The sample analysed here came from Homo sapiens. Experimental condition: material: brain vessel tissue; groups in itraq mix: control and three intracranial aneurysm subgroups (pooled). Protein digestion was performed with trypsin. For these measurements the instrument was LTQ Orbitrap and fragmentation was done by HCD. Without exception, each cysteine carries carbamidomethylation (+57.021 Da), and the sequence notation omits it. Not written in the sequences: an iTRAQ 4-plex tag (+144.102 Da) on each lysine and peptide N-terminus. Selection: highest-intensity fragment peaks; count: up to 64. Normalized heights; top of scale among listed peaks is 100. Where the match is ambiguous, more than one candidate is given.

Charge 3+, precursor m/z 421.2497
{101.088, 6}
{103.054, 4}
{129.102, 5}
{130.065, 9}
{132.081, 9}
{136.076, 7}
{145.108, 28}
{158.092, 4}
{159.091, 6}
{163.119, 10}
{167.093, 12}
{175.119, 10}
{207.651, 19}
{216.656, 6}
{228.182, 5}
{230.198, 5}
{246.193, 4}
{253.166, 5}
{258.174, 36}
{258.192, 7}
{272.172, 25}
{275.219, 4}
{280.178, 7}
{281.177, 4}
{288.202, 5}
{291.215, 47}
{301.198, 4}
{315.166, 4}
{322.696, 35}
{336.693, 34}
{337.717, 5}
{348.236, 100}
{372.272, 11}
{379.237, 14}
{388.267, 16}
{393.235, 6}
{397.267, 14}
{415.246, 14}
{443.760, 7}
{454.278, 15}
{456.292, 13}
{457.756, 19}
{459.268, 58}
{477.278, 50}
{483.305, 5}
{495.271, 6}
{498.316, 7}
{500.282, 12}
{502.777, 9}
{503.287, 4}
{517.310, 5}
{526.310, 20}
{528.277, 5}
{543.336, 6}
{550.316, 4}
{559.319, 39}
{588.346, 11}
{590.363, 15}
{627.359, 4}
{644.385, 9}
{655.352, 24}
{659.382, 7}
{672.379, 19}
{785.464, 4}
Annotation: cleaved tag (145.108) | b2(2+) (207.651) | a1 (230.198) | b1 (258.192) | b3(2+) (272.172) | y1 (291.215) | b4(2+) (336.693) | y2 (348.236) | b5(2+) (393.235) | b2-NH3 (397.267) | precursor-H2O(3+) (415.246) | b6(2+) (457.756) | y3-H2O (459.268) | y3 (477.278) | y7(2+) (502.777) | b3-NH3 (526.310) | internal REEI (528.277) | b3 (543.336) | y4 (590.363) | a4 (644.385) | b4-NH3 (655.352) | b4 (672.379) | b5 (785.464)
Suggested sequence: LREEIEGK
Assignment confidence: firm, 99%
Molecular formula: C49[13C]6H96N14[15N]2O17
Calculated mass: 1260.7281 Da
Intensity explained: 58%
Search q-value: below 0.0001
Protein match: Periostin (POSTN, Q15063)
Position in protein: 122-129